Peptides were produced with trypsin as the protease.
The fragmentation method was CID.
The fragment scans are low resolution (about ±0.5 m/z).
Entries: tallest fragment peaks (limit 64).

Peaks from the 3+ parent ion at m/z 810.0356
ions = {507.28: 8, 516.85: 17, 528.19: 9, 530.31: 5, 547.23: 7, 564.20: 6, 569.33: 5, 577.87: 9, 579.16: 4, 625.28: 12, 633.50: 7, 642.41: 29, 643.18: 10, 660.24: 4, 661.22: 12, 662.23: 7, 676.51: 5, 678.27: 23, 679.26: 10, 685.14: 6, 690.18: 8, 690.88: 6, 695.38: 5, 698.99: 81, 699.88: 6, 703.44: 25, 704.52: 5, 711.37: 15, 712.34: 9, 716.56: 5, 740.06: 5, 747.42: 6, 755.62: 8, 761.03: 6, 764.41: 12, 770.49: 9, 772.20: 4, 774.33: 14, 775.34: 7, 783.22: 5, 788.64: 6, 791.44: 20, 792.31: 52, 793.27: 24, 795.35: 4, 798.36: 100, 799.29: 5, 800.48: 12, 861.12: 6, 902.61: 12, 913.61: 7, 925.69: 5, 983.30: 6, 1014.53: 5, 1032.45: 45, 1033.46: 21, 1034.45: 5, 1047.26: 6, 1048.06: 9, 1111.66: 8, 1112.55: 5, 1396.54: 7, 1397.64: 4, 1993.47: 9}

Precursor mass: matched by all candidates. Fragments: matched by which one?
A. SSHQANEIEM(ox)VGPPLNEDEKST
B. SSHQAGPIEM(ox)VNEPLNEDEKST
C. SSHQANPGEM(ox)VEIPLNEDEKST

It's C: SSHQANPGEM(ox)VEIPLNEDEKST. Match counts for b and y ions: 15 for A, 13 for B and 17 for C.

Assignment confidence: secure
Assignments: y5 (579.16) | y9 (1032.45) | y9++ (516.85) | y13++ (761.03) | y16++ (902.61) | b6 (625.28) | b10++ (528.19) | b11++ (577.87) | b12++ (642.41) | b13 (1396.54) | b13++ (698.99) | b14++ (747.42) | b16++ (861.12) | b17++ (925.69) | b20++ (1111.66) | b21+++ (770.49) | y9-H2O (1014.53) | y12-H2O++ (678.27) | b12-H2O++ (633.50) | y9 iso1 (1033.46) | b13 iso1 (1397.64)